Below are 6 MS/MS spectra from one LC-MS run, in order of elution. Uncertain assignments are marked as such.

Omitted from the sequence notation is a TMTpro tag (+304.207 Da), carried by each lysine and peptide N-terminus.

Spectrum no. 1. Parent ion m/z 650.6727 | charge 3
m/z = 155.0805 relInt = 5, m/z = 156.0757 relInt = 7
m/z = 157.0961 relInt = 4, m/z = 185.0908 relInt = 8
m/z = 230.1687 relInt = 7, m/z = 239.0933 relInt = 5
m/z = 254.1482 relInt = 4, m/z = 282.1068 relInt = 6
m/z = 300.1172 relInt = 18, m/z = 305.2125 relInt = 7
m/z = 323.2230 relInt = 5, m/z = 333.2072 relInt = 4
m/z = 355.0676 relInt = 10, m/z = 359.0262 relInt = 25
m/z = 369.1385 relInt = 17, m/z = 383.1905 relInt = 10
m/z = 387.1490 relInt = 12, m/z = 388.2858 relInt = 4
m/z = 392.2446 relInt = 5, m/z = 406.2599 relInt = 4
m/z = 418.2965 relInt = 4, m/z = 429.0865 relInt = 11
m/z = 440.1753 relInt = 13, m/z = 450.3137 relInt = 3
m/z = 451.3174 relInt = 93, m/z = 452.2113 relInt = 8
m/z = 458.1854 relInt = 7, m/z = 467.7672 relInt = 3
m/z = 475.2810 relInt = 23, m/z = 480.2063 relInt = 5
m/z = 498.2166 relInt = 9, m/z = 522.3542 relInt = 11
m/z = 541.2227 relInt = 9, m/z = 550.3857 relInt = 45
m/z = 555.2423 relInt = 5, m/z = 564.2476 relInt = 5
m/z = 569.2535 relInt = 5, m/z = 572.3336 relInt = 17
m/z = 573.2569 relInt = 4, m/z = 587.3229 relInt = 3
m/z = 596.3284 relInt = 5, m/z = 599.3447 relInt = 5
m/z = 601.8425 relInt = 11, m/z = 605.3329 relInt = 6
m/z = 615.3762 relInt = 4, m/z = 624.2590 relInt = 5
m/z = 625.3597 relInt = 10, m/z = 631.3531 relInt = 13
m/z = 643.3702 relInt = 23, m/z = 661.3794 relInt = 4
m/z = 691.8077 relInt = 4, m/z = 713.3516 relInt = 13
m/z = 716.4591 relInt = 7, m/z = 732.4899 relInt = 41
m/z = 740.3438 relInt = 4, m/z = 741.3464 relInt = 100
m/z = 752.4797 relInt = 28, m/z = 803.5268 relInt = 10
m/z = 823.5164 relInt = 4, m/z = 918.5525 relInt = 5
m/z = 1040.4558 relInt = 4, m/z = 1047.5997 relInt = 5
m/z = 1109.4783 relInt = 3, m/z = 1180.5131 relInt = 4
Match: TS[Phospho]PAPSDSATTVK (99%)
Mods: phosphorylation on S2 | Chemical formula: C68[13C]14H139N16[15N]4O31P | Cleavages seen: 8 of 12
Peak labels:
b4+	741.35
y1+	451.32
y2+	550.39
y4+	752.48
b2-H3PO4+	475.28
b4-H3PO4+	643.37
int. PSD	300.12
b3-H3PO4+	572.33
a4+	713.35
int. PSDS	387.15
int. PS	185.09
whole tag	305.21
int. PSDSA	458.19
int. PSD-H2O	282.11
y9++	605.33
b2-H2O+	555.24
y9-H2O++	596.33
b2+	573.26
b7+	1040.46
y5+	823.52
b9-H2O+	1180.51
b1+	406.26
int. PS-CO	157.10
b8-H2O+	1109.48

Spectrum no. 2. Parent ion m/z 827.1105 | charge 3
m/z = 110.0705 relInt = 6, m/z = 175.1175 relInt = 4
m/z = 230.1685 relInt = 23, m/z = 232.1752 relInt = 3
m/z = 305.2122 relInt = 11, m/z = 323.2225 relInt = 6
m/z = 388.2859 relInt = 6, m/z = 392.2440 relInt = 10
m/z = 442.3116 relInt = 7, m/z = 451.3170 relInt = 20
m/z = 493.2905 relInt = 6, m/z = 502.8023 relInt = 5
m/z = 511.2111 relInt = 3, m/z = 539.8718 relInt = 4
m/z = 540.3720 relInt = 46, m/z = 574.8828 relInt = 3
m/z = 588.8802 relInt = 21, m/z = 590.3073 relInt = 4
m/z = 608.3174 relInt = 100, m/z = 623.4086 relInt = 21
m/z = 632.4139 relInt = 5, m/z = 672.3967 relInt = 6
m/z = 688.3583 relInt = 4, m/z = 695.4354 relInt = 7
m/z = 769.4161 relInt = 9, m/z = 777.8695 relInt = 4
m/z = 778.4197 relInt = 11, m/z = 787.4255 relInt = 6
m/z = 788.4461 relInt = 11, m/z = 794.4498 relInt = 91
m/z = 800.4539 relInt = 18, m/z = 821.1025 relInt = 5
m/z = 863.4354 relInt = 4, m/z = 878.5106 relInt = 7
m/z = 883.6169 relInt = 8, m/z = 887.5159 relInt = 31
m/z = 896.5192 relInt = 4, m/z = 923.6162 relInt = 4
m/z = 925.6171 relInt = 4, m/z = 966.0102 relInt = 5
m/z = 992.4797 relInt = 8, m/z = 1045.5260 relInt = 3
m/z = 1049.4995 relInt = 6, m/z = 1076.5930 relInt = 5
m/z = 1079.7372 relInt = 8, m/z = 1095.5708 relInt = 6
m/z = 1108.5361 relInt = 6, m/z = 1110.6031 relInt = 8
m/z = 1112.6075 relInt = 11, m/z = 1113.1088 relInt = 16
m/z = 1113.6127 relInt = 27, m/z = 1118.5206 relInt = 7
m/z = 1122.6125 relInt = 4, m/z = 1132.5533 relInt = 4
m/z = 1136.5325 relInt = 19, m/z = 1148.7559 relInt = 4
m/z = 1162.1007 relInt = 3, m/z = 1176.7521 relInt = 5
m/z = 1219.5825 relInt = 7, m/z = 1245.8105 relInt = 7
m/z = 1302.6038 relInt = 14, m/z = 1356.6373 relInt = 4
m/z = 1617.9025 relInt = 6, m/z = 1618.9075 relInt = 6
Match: STDPGTEGSPS[Phospho]PVKK (99%)
Mods: phosphorylation on S11 | Chemical formula: C86[13C]21H179N20[15N]6O37P | Cleavages seen: 10 of 14
Peak labels:
b3+	608.32
precursor-H3PO4+++	794.45
y4++	540.37
y12-H3PO4++	887.52
y6-H3PO4++	623.41
y1+	451.32
b9+	1136.53
b11-H3PO4+	1302.60
whole tag	305.21
b1+	392.24
b7+	992.48
y4+	1079.74
y2+	883.62
y8-H3PO4++	695.44
y6-H3PO4+	1245.81
y2++	442.31
b9-H2O+	1118.52
y6++	672.40
a9+	1108.54
b2+	493.29
b8+	1049.50
precursor-H2O+++	821.10
b14-H3PO4++	966.01
y5-H3PO4+	1148.76
b3-H2O+	590.31
b6+	863.44
y5-H3PO4++	574.88

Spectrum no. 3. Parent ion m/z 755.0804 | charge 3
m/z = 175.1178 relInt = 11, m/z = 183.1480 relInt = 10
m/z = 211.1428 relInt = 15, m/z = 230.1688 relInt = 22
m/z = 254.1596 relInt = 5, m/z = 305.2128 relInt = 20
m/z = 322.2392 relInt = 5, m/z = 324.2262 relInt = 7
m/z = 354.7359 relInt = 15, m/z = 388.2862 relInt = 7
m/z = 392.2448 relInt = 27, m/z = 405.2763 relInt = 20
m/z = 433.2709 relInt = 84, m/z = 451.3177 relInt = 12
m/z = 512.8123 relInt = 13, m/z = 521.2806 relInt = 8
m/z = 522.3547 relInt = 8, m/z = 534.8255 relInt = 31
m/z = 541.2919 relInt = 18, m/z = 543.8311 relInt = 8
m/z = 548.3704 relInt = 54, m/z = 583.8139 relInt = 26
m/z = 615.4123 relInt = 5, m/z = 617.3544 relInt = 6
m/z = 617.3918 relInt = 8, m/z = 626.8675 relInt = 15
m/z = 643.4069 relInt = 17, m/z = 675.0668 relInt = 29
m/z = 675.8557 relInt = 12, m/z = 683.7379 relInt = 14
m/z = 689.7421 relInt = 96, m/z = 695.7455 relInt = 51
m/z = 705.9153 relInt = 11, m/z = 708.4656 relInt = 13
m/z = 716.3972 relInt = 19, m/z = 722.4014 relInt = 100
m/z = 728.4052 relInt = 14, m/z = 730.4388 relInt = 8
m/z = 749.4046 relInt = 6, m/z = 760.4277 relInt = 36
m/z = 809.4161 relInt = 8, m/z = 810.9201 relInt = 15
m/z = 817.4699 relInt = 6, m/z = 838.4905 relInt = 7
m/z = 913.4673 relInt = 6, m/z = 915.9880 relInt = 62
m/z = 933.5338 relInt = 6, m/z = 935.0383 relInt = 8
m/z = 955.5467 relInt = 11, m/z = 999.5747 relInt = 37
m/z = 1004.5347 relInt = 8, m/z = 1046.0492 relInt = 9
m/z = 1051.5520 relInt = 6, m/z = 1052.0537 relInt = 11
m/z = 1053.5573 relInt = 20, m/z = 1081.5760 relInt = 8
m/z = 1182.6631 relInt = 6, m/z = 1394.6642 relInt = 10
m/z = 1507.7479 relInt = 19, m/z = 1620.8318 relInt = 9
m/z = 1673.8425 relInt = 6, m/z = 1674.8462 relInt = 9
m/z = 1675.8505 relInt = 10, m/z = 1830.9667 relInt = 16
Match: QPLLLS[Dehydrated]EDEEDTKR (75%); or QPLLLSE[Dehydrated]DEEDTKR (5%); or QPLLLSED[Dehydrated]EEDTKR (5%)
The site of the modification is ambiguous.
Peak labels under the best match:
b1+	433.27
y13++	915.99
a1+	405.28
whole tag	305.21
y10+	1507.75
y6++	541.29
b3+	643.41
y13+	1830.97
y11++	810.92
y3++	354.74
y3+	708.47
y1+	175.12
y9+	1394.66
y11+	1620.83
y6+	1081.58
int. PLL	324.23
precursor-NH3+++	749.40
b8+	1182.66
a3+	615.41

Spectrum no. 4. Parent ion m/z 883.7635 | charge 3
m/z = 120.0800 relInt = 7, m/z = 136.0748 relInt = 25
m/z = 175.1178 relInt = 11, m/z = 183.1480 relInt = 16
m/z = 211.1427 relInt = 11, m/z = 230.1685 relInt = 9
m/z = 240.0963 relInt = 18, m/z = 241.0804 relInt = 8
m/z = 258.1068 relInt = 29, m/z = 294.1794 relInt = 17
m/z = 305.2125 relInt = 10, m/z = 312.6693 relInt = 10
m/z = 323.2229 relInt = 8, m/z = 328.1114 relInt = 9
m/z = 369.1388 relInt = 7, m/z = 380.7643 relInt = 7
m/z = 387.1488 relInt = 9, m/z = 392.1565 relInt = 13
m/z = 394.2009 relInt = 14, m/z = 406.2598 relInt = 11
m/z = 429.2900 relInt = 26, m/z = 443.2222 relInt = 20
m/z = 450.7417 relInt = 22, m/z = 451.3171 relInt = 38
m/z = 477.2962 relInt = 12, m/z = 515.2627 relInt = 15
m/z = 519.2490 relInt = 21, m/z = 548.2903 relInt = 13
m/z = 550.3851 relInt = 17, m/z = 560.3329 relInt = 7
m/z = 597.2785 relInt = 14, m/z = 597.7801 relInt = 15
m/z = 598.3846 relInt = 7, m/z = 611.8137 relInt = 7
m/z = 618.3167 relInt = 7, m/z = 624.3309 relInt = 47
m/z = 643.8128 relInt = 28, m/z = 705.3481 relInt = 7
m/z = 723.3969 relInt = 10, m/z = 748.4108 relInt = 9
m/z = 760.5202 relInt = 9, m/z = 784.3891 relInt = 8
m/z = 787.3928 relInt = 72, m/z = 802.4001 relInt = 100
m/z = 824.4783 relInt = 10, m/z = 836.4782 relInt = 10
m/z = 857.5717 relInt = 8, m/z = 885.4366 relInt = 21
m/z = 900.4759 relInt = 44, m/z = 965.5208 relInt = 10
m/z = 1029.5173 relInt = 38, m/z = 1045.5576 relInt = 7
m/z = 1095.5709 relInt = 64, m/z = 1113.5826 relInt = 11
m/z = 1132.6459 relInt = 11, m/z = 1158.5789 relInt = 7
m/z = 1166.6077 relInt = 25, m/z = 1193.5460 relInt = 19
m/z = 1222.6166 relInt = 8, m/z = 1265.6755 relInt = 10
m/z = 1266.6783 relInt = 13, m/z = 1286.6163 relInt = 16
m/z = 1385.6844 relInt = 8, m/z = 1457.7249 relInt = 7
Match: TAM[Oxidation]YLEQEVAPLT[Phospho]PSVGTGER (99%)
Mods: oxidation on M3 and phosphorylation on T13 | Chemical formula: C105[13C]7H183N26[15N]2O41PS | Cleavages seen: 14 of 20
Peak labels:
y8+	802.40
b4+	787.39
y11-H3PO4+	1095.57
b3+	624.33
b5+	900.48
b6+	1029.52
int. EQ	258.11
Y immonium	136.07
y12-H3PO4+	1166.61
y5+	519.25
y9-H3PO4+	885.44
y9-H3PO4++	443.22
y11+	1193.55
int. EQ-H2O	240.10
int. PL-CO	183.15
b8+	1286.62
y11++ isotope	597.78
y11++	597.28
y11-H3PO4++	548.29
y13-H3PO4+ isotope	1266.68
int. PLT[Phospho]	392.16
b2+	477.30
b1+	406.26
int. PL	211.14
y1+	175.12
b6-CH4SO+	965.52
whole tag	305.21
b5-CH4SO+	836.48
b4-CH4SO+	723.40
y13-H3PO4+	1265.68
int. EQE	387.15
b8-CH4SO+	1222.62
b9+	1385.68
y8-H2O+	784.39
y6+	618.32
y7+	705.35
b3-CH4SO+	560.33
int. EQE-H2O	369.14

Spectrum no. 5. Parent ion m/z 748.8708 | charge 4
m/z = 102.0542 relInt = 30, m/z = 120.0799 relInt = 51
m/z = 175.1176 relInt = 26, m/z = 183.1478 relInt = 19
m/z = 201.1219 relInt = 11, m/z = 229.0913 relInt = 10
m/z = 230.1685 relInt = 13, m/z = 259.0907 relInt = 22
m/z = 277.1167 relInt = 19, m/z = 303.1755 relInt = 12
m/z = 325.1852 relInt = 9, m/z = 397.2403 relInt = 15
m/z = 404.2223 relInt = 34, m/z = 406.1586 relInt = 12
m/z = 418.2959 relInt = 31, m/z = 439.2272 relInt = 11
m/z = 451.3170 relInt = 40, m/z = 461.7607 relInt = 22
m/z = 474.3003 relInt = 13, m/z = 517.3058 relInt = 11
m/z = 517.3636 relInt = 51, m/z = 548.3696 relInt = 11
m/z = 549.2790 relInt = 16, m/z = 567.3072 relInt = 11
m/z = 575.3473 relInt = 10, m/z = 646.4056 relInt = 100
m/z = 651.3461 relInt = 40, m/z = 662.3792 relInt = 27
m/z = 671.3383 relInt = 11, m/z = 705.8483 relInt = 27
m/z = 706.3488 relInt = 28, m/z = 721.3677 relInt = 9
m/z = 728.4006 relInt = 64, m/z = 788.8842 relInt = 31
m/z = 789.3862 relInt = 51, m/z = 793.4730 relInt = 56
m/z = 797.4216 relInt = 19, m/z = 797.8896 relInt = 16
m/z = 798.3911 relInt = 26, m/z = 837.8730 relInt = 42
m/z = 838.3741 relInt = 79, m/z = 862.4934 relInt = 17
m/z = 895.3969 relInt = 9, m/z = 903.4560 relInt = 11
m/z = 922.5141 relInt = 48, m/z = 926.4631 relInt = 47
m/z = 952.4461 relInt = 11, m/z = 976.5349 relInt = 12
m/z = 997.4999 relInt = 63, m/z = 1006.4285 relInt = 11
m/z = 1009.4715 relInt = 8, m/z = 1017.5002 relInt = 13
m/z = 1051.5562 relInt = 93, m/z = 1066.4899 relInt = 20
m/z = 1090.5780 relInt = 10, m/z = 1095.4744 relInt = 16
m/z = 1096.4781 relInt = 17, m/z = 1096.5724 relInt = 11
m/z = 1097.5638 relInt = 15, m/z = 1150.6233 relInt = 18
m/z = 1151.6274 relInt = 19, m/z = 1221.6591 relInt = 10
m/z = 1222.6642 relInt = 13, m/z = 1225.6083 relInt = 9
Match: FDGSETRPFS[Phospho]PSPLNNISSTVTVR (90%)
Mods: phosphorylation on S10 | Chemical formula: C121[13C]7H204N33[15N]2O45P | Cleavages seen: 11 of 23
Peak labels:
b12-H2O++ isotope	838.37
F immonium	120.08
b12-H2O++	837.87
E immonium	102.05
b10-H3PO4++ isotope	706.35
b10-H3PO4++	705.85
y6+	662.38
y1+	175.12
b12-H3PO4++ isotope	798.39
y8+	862.49
b12-H3PO4++	797.89
b7++	549.28
y18-H2O++	1017.50
y4+	474.30
y9+	976.53
b2+	567.31
int. PLNN	439.23
b9++	671.34
y5+	575.35
y10+	1090.58
int. PLN	325.19
b13++	895.40

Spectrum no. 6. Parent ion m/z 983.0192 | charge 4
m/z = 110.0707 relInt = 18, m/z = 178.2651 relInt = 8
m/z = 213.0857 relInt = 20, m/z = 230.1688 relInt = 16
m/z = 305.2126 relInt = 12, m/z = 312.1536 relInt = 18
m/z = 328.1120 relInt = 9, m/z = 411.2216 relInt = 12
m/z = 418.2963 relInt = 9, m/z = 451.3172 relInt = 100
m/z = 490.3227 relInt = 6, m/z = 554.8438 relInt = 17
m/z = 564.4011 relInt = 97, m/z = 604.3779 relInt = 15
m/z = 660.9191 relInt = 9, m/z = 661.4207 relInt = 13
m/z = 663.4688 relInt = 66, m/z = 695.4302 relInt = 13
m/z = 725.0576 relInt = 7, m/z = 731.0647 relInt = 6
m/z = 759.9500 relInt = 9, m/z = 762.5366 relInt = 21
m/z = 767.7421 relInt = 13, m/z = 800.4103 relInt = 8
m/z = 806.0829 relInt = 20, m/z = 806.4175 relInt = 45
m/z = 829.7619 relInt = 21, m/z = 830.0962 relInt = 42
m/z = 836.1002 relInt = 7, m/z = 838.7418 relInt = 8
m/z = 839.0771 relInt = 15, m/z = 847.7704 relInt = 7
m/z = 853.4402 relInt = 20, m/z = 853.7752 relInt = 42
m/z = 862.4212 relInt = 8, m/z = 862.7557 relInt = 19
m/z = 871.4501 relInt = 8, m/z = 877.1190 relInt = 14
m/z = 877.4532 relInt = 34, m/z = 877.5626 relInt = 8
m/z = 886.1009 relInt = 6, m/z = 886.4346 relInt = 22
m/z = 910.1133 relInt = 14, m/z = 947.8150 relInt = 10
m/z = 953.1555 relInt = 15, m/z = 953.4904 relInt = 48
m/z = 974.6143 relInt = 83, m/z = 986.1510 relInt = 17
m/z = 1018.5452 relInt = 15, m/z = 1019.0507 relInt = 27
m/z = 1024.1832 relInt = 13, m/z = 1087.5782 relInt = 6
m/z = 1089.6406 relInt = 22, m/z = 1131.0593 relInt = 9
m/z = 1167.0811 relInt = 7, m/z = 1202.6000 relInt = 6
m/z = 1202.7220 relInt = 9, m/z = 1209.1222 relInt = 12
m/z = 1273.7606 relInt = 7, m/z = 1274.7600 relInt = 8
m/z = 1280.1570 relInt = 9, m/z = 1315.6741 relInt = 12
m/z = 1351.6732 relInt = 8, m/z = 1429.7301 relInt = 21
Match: IKEEVLS[Phospho]ESETEAHQDAAALDPDVVIK (95%)
Mods: phosphorylation on S7 | Chemical formula: C150[13C]21H282N35[15N]6O60P | Cleavages seen: 16 of 26
Peak labels:
y1+	451.32
y2+	564.40
y6+	974.61
y3+	663.47
b13-H3PO4++ isotope	1019.05
y7+	1089.64
y4+	762.54
int. DP	213.09
b17+++ isotope	862.76
H immonium	110.07
int. PDV	312.15
b4++	554.84
b13-H3PO4++	1018.55
b16+++ isotope	839.08
b5++	604.38
b6++ isotope	661.42
b7-H3PO4++	695.43
int. PDVV	411.22
whole tag	305.21
y8+	1202.72
b8-H3PO4++	759.95
b1+	418.30
b6++	660.92
int. DPD	328.11
b17+++	862.42
y5+	877.56
b16+++	838.74
y9+ isotope	1274.76
y9+	1273.76
b3++	490.32
b18+++	886.10

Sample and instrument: Phosphoproteomics runs (pSer/pThr/pTyr) of TMT-labelled multiplexed samples, acquired in several TMT batches, each fractionated before LC-MS. Conditions of this sample: fraction: 5. The digest was prepared with trypsin. Fragmentation used: HCD.